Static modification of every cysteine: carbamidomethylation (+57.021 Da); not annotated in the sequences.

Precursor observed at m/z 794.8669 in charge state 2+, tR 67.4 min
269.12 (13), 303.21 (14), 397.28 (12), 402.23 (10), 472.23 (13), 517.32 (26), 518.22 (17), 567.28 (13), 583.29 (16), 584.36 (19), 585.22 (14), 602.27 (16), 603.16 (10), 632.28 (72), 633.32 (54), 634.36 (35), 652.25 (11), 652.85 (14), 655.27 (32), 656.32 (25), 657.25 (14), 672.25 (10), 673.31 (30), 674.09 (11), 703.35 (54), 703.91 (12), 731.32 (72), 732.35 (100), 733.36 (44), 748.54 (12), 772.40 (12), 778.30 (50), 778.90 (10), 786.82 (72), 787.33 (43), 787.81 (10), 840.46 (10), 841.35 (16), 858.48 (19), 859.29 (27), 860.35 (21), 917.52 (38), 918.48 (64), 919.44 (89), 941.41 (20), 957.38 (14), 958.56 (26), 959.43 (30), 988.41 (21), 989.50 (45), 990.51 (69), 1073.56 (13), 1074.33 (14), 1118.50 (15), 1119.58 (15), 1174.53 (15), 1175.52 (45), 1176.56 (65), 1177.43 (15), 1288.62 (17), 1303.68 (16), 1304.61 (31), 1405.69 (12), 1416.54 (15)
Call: NATQGEAWVDDVQR
Confidence in the match: almost certain, 99%
Elemental formula: C66H101N21O25
Mass error: -5.3 ppm
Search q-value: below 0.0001
From protein: CCHC-type domain-containing protein (AB1Y20_015513, A0AB34JXZ9)
Measured neutral mass: 1587.719 Da
Order taken from the database: N1-Q4, Q13-R14
Fragment assignments: 269.12 -> b3-H2O | 303.21 -> y2 | 397.28 -> b4-H2O | 402.23 -> y3 | 472.23 -> b5 | 517.32 -> y4 | 583.29 -> b6-H2O | 584.36 -> b6-NH3 | 632.28 -> y5 | 672.25 -> b7 | 731.32 -> y6 | 786.82 -> parent-NH3^2 | 840.46 -> b8-H2O | 841.35 -> b8-NH3 | 858.48 -> b8 | 917.52 -> y7 | 957.38 -> b9 | 988.41 -> y8 | 1174.53 -> y10

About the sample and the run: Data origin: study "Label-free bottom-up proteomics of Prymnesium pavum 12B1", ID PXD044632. Organism: Prymnesium parvum. The sample: strain: 12B1; material: lyophilized cell pellet; extract: tryptic peptides (urea/SDS lysate). For digestion, trypsin was used. The instrument was Orbitrap Fusion, and the fragmentation method was CID. Expect fragment mass errors of up to 0.5 m/z.